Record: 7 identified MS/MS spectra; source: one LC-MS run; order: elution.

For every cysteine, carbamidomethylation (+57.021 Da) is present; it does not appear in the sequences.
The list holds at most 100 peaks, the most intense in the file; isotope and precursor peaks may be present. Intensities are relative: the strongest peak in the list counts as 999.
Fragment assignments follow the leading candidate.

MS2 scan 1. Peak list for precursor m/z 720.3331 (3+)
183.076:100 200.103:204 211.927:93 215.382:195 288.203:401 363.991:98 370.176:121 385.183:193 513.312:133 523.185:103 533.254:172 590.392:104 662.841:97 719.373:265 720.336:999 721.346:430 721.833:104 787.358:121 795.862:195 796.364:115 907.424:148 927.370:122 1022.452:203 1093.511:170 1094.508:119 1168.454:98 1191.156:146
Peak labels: 533.254: y4; 907.424: y8; 1022.452: y9; 1093.511: y10; 795.862: y15++; 200.103: b2; 385.183: b4; 787.358: y15-NH3++; 183.076: b2-NH3; 796.364: y15++ M+1; 1094.508: y10 M+1
Peptide candidates:
#1 AQNAPSPGQSQADSSSLEQEK | 90%
Calculated mass: 2157.9774 Da | Mass error: +0.0 ppm | Source protein: Myotubularin-related protein 5 (SBF1, O95248) | Residues: 1224-1244 | Organism: Homo sapiens | Neutral mass: 2157.977 Da | Order not shown by the fragments: A1-Q2, N3-A4, P5-S6, P7-Q11, S14-L17, E18-K21

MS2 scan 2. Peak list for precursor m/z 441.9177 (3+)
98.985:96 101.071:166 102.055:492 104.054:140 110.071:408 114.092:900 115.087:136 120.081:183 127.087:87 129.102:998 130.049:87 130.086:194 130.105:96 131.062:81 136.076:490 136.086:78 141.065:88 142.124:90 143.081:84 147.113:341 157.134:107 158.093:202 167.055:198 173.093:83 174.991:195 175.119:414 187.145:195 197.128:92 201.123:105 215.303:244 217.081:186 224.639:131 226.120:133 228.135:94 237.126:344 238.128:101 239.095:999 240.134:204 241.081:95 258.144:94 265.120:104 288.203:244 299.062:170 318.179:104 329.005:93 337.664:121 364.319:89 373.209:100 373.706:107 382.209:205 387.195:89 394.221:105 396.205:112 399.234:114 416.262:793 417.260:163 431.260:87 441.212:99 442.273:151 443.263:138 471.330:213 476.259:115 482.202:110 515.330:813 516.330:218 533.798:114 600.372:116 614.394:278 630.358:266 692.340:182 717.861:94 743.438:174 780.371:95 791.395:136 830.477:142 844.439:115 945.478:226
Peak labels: 175.119: y1; 288.203: y2; 416.262: y3; 515.330: y4; 614.394: y5; 743.438: y6; 830.477: y7; 258.144: b2; 158.093: y1-NH3; 399.234: y3-NH3; 240.134: b2-H2O; 476.259: b4-H2O; 692.340: b6-H2O; 396.205: b7-H2O++; 102.055: a1; 101.071: Q immonium; 110.071: H immonium; 516.330: y4 M+1
Peptide candidates:
#1 EKVHSEVVQIR | 99%
Calculated mass: 1322.7306 Da | Mass error: +0.5 ppm | Source protein: Ankycorbin (RAI14, Q9P0K7) | Residues: 815-825 | Organism: Homo sapiens | Neutral mass: 1322.731 Da | Order not shown by the fragments: E1-K2, V3-H4

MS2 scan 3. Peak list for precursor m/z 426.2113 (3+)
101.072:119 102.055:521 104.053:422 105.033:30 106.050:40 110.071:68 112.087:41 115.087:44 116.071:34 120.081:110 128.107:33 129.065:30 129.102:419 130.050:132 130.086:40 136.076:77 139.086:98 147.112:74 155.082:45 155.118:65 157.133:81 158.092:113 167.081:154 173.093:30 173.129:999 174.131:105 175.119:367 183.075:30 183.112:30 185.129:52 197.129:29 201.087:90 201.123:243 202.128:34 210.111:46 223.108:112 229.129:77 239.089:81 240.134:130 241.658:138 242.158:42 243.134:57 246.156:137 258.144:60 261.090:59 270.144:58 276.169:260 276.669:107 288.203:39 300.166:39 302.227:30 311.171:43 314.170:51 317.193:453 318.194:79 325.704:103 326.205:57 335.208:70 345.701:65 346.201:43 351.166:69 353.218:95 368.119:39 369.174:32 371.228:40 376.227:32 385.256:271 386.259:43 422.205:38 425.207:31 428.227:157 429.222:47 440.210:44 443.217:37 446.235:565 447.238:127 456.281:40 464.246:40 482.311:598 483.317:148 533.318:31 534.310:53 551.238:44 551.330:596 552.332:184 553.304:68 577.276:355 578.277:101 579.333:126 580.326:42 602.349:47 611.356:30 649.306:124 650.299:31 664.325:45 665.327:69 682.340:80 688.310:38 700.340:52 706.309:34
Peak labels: 175.119: y1; 246.156: y2; 317.193: y3; 446.235: y4; 577.276: y5; 258.144: b2; 371.228: b3; 158.092: y1-NH3; 229.129: y2-NH3; 300.166: y3-NH3; 428.227: y4-H2O; 688.310: y6-H2O; 240.134: b2-H2O; 353.218: b3-H2O; 682.340: b6-H2O; 102.055: a1; 314.170: internal LEA; 104.053: M immonium; 112.087: R-NH3 immonium; 318.194: y3 M+1; 447.238: y4 M+1; 578.277: y5 M+1
Peptide candidates:
#1 EKLEAEMEAAR | 99%
Calculated mass: 1275.6129 Da | Mass error: -0.6 ppm | Source protein: Paraspeckle component 1 (PSPC1, Q8WXF1) | Residues: 302-312 | Organism: Homo sapiens | Neutral mass: 1275.612 Da | Order not shown by the fragments: E1-K2, E4-E6

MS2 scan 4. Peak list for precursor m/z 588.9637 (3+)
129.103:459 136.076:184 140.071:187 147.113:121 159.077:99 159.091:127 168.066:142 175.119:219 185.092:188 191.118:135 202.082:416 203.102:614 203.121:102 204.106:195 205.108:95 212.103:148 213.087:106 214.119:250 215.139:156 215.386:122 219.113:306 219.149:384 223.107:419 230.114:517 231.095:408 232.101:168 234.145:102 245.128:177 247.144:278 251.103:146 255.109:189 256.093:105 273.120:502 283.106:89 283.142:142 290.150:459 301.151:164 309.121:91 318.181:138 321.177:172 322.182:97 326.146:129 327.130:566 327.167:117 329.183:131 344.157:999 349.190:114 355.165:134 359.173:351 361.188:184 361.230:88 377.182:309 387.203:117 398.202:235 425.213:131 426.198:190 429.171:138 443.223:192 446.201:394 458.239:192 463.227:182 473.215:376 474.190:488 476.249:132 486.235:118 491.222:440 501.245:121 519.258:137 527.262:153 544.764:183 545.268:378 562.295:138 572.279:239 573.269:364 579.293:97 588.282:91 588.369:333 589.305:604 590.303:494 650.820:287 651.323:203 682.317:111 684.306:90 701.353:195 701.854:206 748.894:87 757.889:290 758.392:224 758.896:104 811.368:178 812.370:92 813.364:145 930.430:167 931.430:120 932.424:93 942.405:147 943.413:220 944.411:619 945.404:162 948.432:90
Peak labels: 175.119: y1; 948.432: y8; 650.820: y11++; 701.353: y12++; 757.889: y13++; 251.103: b2; 562.295: b5; 930.430: y8-H2O; 748.894: y13-H2O++; 458.239: b8-NH3++; 223.107: a2; 136.076: Y immonium; 651.323: y11++ M+1; 701.854: y12++ M+1; 758.392: y13++ M+1; 758.896: y13++ M+2; 931.430: y8-H2O M+1
Peptide candidates:
#1 SYLTPVRDEEAESLR | 90%
Calculated mass: 1763.8690 Da | Mass error: +0.2 ppm | Source protein: Protein phosphatase 1 regulatory subunit 12B (PPP1R12B, O60237) | Residues: 618-632 | Organism: Homo sapiens | Neutral mass: 1763.869 Da | Order not shown by the fragments: S1-Y2, V6-R7, D8-L14

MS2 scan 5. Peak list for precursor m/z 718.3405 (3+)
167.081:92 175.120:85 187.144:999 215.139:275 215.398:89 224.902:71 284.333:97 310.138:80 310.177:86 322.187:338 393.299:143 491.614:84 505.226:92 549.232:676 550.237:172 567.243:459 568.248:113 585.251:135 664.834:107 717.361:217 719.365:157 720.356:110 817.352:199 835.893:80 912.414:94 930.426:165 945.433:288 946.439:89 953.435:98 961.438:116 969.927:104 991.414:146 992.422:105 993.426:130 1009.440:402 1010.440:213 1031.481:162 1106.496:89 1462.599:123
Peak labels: 175.120: y1; 322.187: y2; 1009.440: y8; 505.226: y8++; 969.927: y16++; 215.139: b2; 1031.481: b9; 991.414: y8-H2O; 961.438: y16-NH3++; 187.144: a2; 992.422: y8-H2O M+1; 993.426: y8-H2O M+2; 1010.440: y8 M+1
Peptide candidates:
#1 TLSEDDLKEIPAEQM(+15.99)DFR | 90%
Calculated mass: 2151.9994 Da | Mass error: +0.1 ppm | Source protein: Myosin light chain kinase, smooth muscle (MYLK, Q15746) | Residues: 909-926 | Organism: Homo sapiens | Neutral mass: 2152.000 Da | Order not shown by the fragments: T1-L2, S3-E9, P11-D16

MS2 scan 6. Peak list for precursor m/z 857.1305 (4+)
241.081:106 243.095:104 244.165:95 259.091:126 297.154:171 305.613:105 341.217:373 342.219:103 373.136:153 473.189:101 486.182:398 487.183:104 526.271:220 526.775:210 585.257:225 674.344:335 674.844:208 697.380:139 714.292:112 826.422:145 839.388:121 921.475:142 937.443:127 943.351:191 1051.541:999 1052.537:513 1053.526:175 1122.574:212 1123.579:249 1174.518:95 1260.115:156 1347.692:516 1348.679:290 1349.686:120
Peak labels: 244.165: y2; 341.217: y3; 697.380: y7; 826.422: y8; 1051.541: y10; 526.271: y10++; 1122.574: y11; 1347.692: y13; 674.344: y13++; 243.095: b2; 486.182: b4; 585.257: b5; 714.292: b6; 943.351: b8; 937.443: y9-NH3; 241.081: internal EE-H2O; 259.091: internal EE; 297.154: internal PQA; 373.136: internal EQD; 342.219: y3 M+1; 487.183: b4 M+1; 526.775: y10++ M+1; 674.844: y13++ M+1; 1052.537: y10 M+1; 1123.579: y11 M+1
Peptide candidates:
#1 (+42.01)-AEQDVENDLLDYDEEEEPQAPQESTPAPPK | 90%
Calculated mass: 3424.4954 Da | Mass error: -0.7 ppm | Source protein: ATP-dependent RNA helicase DDX39A (DDX39A, O00148) | Residues: 2-31 | Organism: Homo sapiens | Neutral mass: 3424.493 Da | Order not shown by the fragments: A1-E2, Q3-D4, N7-D8, L9-E17, P18-Q19, P21-Q22, S24-A27, P29-K30

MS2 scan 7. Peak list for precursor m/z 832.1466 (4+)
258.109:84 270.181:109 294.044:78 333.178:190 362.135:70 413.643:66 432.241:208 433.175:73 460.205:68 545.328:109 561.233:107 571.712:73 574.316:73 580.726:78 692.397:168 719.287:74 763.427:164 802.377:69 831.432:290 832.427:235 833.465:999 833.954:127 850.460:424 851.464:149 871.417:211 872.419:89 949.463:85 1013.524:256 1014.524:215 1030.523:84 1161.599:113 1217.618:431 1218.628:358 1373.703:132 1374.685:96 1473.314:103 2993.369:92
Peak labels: 333.178: y3; 432.241: y4; 545.328: y5; 692.397: y6; 763.427: y7; 850.460: y8; 1013.524: y9; 1217.618: y11; 1373.703: y13; 362.135: b3; 433.175: b4; 561.233: b5; 2993.369: b28; 258.109: internal QE; 851.464: y8 M+1; 1014.524: y9 M+1; 1218.628: y11 M+1
Peptide candidates:
#1 MTEAQEDGQSTSELIGQFGVGFYSAFLVADK | 90%
Calculated mass: 3324.5496 Da | Mass error: +2.3 ppm | Source protein: Endoplasmin (HSP90B1, P14625) | Residues: 178-208 | Organism: Homo sapiens | Neutral mass: 3324.557 Da | Order not shown by the fragments: M1-E3, E6-F18, G19-V20, G21-F22, A29-K31

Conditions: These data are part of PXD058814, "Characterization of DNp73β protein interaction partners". In terms of species, the sample is from Homo sapiens. The study characterises the protein interaction partners of the p73 isoform DNp73beta. Saos-2 osteosarcoma cells were transduced with adenoviral vectors expressing DNp73beta, and co-immunoprecipitates were analysed by LC-MS/MS against control pull-downs, in two separate measurement batches. The enzyme used for digestion was trypsin. MS/MS on Q Exactive HF, fragmentation by HCD.